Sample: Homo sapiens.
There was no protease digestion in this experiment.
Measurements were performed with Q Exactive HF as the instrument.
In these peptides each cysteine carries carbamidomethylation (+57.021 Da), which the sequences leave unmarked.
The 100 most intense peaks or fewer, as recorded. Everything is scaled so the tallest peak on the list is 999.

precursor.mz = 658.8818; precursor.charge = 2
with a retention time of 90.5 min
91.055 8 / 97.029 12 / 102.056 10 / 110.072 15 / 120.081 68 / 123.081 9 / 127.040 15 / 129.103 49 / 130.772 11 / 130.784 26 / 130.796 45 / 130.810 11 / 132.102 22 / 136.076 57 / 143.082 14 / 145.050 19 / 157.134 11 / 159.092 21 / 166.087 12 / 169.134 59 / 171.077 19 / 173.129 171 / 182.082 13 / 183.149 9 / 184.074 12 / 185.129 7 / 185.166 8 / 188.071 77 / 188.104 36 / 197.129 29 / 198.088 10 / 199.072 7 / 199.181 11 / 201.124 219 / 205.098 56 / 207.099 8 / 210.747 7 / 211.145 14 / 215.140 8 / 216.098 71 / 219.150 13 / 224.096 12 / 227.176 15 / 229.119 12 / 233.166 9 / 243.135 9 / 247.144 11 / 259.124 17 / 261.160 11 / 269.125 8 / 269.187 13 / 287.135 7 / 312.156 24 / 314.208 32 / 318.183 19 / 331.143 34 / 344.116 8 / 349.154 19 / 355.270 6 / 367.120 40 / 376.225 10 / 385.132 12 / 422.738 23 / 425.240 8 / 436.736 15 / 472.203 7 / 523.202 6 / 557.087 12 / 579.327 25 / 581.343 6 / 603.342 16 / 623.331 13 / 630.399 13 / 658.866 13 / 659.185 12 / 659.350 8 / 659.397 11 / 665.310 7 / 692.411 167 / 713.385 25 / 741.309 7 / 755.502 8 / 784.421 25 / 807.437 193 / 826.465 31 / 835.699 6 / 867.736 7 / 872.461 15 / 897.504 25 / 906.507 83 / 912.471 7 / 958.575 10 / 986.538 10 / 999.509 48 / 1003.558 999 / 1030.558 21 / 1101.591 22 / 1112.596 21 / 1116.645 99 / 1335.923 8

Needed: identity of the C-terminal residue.
That is leucine or isoleucine (L/I).

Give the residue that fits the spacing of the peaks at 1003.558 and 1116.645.
The gap comes to 113.087. The residue that fits is leucine or isoleucine (L/I), residue mass 113.084.

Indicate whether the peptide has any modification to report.
No modification to report.

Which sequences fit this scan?
* SLLPVDIRQYL - near certain, 99%

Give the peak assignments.
132.102: y1
136.076: immonium Y
169.134: internal PV-CO
173.129: a2
183.149: internal LP-CO
197.129: internal PV
199.181: internal LL-CO
201.124: b2
211.145: internal LP
227.176: internal LL
229.119: internal DI
312.156: internal PVD
314.208: b3
425.240: internal LPVD
579.327: y4
581.343: internal PVDIR
692.411: y5
807.437: y6
906.507: y7
986.538: y8-NH3
1003.558: y8
1116.645: y9
Apparently also in the isolation window: NTAGDDLAKLLW, 2+, precursor 658.85. Ions: y1 205.098, b2 216.098, b3 287.135, y2 318.183, y5 630.399, b10 999.509, y9 1030.558, y10 1101.591, b11 1112.596